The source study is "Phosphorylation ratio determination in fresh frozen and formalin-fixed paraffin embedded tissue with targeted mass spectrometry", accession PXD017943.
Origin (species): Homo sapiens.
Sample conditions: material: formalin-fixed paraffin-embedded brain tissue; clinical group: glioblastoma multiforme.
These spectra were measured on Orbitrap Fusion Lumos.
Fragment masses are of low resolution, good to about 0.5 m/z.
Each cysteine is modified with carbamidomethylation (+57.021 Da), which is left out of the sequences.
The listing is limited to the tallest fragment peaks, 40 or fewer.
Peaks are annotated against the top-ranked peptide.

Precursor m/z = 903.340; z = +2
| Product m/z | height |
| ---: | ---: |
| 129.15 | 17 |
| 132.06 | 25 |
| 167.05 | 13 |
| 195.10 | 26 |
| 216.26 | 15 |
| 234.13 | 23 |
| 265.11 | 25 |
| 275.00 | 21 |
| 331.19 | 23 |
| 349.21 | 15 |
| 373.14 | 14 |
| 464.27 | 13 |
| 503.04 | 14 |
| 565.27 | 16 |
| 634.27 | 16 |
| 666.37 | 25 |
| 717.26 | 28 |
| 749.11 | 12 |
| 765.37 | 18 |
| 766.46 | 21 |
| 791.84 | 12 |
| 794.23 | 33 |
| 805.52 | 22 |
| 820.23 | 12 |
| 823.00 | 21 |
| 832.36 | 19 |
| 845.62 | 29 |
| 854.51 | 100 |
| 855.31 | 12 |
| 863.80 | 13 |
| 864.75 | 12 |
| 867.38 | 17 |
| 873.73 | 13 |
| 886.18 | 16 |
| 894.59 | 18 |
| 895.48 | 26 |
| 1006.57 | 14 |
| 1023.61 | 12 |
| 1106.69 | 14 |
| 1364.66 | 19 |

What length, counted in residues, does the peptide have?
The peptide has 16 residues.

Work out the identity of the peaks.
{"129.15": "y1-H2O", "216.26": "y2-H2O", "234.13": "y2", "275.00": "b2", "331.19": "y3-H2O", "349.21": "y3", "464.27": "y4", "565.27": "y5", "634.27": "y12++", "666.37": "y6", "765.37": "b6-H2O", "766.46": "y14++ or b6-NH3", "794.23": "y8", "854.51": "parent-H3PO4++", "894.59": "parent-H2O++", "895.48": "y9", "1023.61": "y10"}

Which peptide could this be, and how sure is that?
NCPS[+79.9663]PM[+15.9949]QTGATTDDSK (prob. 99%)

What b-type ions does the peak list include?
b2.

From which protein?
ELAV-like protein 4 (ELAVL4, P26378), residues 35 to 50.

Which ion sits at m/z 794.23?
Identity of m/z 794.23: y8 - the last 8 residues (GATTDDSK), charge 1+.

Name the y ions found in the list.
y2, y3, y4, y5, y6, y8, y9, y10 and y12.